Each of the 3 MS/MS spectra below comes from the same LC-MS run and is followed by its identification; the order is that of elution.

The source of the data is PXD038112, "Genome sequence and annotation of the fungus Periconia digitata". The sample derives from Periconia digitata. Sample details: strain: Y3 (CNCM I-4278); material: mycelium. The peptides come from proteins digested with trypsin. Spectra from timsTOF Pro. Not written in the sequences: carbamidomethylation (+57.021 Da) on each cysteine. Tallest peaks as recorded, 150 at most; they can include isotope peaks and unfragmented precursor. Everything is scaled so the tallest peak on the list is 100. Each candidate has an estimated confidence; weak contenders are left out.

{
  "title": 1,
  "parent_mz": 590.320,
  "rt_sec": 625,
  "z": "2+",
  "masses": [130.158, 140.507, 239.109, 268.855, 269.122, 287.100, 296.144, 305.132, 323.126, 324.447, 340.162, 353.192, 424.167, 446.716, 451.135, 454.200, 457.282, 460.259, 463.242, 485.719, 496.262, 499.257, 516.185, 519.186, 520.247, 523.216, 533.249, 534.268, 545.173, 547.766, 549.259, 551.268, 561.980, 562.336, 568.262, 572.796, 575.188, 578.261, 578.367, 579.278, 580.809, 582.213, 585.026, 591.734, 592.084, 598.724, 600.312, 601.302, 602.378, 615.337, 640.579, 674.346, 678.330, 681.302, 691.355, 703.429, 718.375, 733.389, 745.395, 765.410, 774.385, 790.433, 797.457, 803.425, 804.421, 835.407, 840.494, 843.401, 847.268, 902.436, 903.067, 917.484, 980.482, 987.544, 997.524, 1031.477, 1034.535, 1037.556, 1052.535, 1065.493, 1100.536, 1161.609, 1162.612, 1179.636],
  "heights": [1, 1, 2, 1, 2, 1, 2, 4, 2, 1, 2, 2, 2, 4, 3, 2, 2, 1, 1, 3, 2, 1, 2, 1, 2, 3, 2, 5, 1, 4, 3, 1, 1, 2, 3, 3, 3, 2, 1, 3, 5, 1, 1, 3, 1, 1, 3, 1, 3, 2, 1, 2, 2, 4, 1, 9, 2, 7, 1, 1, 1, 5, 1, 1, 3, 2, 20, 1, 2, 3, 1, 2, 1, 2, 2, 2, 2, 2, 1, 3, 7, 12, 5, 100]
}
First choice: GPNAHTITQIK
Conf.: 90%
Formula: C51H86N16O16 | Monoisotopic mass: 1178.6408 Da | Bonds covered: 5 of 10 | Source protein: T-complex protein 1 subunit zeta (PDIGIT_LOCUS11631, A0A9W4UP18) | Species: Periconia digitata | Neutral mass: 1178.625 Da
Peak labels:
y5	602.378
y6	703.429
y7	840.494
b3	269.122
b4	340.162
b5²⁺	239.109
b6	578.261
b7	691.355
b4-NH3	323.126
b8-H2O	774.385
b9-H2O	902.436
precursor	1179.636

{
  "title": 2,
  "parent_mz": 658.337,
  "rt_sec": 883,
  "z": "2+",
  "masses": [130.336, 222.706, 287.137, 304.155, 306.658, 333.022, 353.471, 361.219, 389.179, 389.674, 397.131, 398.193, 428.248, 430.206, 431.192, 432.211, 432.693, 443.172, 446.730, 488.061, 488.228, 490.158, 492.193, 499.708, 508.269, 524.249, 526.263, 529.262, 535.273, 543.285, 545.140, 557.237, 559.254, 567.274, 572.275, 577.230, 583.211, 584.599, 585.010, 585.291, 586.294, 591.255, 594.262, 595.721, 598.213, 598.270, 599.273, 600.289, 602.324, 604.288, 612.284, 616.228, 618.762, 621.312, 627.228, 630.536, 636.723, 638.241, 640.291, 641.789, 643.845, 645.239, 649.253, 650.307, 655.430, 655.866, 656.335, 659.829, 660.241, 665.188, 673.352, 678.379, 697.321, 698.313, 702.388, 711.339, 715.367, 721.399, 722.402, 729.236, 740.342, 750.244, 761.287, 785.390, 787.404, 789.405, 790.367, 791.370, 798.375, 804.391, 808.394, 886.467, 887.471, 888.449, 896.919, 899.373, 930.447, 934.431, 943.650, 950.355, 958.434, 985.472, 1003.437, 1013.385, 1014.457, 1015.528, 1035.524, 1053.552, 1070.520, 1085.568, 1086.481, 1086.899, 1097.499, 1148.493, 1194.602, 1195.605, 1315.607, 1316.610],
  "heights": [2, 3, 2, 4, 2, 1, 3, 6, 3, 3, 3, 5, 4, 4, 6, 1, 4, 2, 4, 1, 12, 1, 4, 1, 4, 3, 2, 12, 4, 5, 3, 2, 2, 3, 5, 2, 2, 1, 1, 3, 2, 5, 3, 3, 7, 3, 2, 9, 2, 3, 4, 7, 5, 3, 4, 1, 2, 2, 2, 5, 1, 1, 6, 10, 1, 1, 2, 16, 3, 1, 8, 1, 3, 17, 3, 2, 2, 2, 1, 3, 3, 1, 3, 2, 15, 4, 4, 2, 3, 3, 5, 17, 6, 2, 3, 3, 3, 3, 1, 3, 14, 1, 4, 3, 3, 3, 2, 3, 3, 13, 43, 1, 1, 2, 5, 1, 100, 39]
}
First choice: MVAQVNASSPGVR
Conf.: 90%
Formula: C54H94N18O18S | Monoisotopic mass: 1314.6714 Da | Bonds covered: 6 of 12 | Source protein: Vacuolar protein sorting-associated protein 45 (PDIGIT_LOCUS6512, A0A9W4UBV9) | Species: Periconia digitata | Neutral mass: 1314.659 Da
Peak labels:
y6	602.324
y7	673.352
y8	787.404
y9	886.467
y11	1085.568
y11²⁺	543.285
b4	430.206
b10	985.472
y6-NH3	585.291
y7-NH3	656.335
b7-NH3	697.321
y9 isotope	887.471

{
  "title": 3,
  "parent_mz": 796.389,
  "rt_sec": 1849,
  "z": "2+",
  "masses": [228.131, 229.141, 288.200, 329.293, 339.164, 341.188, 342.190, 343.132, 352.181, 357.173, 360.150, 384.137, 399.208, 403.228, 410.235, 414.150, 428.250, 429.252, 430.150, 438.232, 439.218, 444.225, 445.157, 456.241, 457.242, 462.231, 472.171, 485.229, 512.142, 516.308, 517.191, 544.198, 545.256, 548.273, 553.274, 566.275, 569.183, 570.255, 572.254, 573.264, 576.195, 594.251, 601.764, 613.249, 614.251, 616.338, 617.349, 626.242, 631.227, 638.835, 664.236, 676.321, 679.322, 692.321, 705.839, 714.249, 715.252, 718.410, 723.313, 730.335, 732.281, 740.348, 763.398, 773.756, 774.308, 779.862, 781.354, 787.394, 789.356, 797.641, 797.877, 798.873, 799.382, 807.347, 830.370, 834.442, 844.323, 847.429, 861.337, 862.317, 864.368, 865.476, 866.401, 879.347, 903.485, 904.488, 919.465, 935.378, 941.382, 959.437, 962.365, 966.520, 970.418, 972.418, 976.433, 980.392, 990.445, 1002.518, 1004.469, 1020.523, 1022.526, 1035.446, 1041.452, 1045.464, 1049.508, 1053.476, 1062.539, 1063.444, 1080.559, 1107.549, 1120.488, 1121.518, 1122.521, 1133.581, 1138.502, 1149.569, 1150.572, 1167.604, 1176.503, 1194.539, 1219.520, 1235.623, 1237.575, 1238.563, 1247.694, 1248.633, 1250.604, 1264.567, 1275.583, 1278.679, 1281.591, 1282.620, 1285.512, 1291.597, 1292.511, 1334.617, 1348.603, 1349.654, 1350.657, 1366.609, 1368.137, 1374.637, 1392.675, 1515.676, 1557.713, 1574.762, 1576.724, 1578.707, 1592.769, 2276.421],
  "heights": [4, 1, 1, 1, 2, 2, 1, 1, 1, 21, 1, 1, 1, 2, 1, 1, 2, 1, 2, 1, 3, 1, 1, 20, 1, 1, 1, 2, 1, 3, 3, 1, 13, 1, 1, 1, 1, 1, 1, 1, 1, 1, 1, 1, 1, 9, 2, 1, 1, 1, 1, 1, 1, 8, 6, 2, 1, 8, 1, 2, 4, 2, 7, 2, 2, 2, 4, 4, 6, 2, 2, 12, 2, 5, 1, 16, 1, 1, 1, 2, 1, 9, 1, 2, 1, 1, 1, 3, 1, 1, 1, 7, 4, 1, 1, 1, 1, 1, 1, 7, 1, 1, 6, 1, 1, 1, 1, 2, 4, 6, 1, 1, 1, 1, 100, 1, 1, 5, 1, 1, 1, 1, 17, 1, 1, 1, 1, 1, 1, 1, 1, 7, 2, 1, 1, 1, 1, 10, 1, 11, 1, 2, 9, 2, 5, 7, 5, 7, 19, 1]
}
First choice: LENQSWAFAEQIR
Conf.: 99%
Formula: C71H106N20O22 | Monoisotopic mass: 1590.7791 Da | Bonds covered: 9 of 12 | Source protein: Proteasome subunit beta (PDIGIT_LOCUS14955, A0A9W4UTG5) | Species: Periconia digitata | Neutral mass: 1590.763 Da
Peak labels:
y2	288.200
y5	616.338
y6	763.398
y7	834.442
y8	1020.523
y9	1107.549
y10	1235.623
y11	1349.654
b3	357.173
b4	485.229
b5	572.254
b8	976.433
b10	1176.503
y8-H2O	1002.518
b3-H2O	339.164
b6-H2O	740.348
b8-NH3	959.437
precursor-H2O²⁺	787.394
y11 isotope	1350.657